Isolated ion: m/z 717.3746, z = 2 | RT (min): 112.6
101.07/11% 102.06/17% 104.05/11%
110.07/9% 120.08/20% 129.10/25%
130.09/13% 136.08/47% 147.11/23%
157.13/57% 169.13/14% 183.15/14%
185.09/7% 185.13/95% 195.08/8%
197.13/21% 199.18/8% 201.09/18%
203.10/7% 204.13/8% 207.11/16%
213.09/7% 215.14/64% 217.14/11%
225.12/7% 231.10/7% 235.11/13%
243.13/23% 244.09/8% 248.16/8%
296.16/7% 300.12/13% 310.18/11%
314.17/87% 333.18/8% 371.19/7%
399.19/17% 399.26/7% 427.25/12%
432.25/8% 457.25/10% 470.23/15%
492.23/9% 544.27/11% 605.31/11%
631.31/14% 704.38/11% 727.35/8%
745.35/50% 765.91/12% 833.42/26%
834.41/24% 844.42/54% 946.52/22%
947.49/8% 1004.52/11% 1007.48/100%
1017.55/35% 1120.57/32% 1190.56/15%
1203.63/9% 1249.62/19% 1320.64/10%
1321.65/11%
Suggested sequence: LAEIYVNSSFYK, fairly high, 90%
Monoisotopic mass: 1432.7238 Da
Mass error: +7.5 ppm
Bonds covered: 11 of 11
Precursor neutral mass: 1432.735 Da
Order taken from the database: none
Explained peaks:
  102.06 Imm-E
  120.08 Imm-F
  129.10 y1-H2O+
  130.09 y1-NH3+
  136.08 Imm-Y
  147.11 y1+
  157.13 a2+
  185.13 b2+
  201.09 internal-AE
  207.11 internal-SF-CO
  215.14 internal-EI-CO
  225.12 internal-EI-H2O
  235.11 internal-SF
  243.13 internal-EI
  296.16 b3-H2O+
  310.18 y2+
  314.17 b3+
  399.26 a4+
  427.25 b4+
  457.25 y3+
  544.27 y4+
  631.31 y5+
  745.35 y6+
  844.42 y7+
  1007.48 y8+
  1120.57 y9+
  1320.64 y11+
  1321.65 y11+ 13C

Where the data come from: Sample organism: Homo sapiens. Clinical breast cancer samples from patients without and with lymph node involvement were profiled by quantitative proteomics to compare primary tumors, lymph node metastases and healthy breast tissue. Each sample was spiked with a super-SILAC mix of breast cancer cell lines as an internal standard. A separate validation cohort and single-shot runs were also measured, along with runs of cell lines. The sample: strain: MCF7; material: cell line. Digestion: trypsin. Note that fragmentation was by HCD.